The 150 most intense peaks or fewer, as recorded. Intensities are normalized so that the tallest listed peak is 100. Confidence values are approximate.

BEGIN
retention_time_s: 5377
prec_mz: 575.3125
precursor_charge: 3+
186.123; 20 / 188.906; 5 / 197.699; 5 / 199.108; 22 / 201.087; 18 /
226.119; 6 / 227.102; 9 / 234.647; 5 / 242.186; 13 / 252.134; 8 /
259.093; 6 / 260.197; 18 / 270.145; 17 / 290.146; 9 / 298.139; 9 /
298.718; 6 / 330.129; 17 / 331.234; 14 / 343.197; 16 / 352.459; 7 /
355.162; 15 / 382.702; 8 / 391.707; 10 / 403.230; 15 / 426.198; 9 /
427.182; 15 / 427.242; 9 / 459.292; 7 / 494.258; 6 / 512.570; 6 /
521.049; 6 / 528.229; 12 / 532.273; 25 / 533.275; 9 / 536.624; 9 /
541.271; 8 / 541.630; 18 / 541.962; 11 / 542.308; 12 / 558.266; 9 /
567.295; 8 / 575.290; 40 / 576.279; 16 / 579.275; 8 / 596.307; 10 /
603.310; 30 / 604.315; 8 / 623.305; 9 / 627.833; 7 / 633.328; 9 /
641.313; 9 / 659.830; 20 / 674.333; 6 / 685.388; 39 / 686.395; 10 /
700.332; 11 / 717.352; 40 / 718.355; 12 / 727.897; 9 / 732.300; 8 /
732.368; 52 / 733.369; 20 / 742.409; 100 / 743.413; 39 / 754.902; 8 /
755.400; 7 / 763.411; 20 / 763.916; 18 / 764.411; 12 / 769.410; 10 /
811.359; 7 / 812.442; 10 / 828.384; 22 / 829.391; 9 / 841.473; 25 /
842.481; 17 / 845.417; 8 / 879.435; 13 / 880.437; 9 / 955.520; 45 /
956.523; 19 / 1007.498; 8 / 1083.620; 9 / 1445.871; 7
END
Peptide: TPAEELKNVGPEQALK
Conf.: 99%
Runners-up: n/a
Mods: none
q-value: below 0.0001
Source protein: 1-deoxy-D-xylulose 5-phosphate reductoisomerase (dxr, Q8KG43)
Protein positions: 181-196
Neutral mass: 1722.916 Da
Residues the ladder does not order: P11-E12, L15-K16
Fragment assignments: 260.20: y2 +LK, 331.23: y3 +A, 459.29: y4 +Q, 685.39: y6 +PE, 343.20: y6++, 742.41: y7 +G, 841.47: y8 +V, 955.52: y9 +N, 1083.62: y10 +K, 542.31: y10++, 727.90: y13++ +EEL, 763.41: y14++ +A, 541.63: y15+++ +P, 199.11: b2 +TP, 270.15: b3 +A, 528.23: b5 +EE, 641.31: b6 +L, 769.41: b7 +K, 633.33: b12++, 242.19: y2-H2O, 754.90: y14-NH3++, 252.13: b3-H2O, 623.31: b6-H2O, 201.09: int(AE), 227.10: int(PE), 259.09: int(EE), 298.14: int(PAE), 330.13: int(AEE), 355.16: int(PEQ), 426.20: int(PEQA), 427.18: int(PAEE), 541.96: y15+++ 13C, 686.40: y6 13C, 743.41: y7 13C, 755.40: y14-NH3++ 13C, 763.92: y14++ 13C, 764.41: y14++ 13C2, 842.48: y8 13C, 956.52: y9 13C

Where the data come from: Taxon: Chlorobaculum tepidum TLS. Conditions of this sample: material: whole cell lysate; time: 20 hours post incubation. Digest: trypsin. Precursors were fragmented using HCD.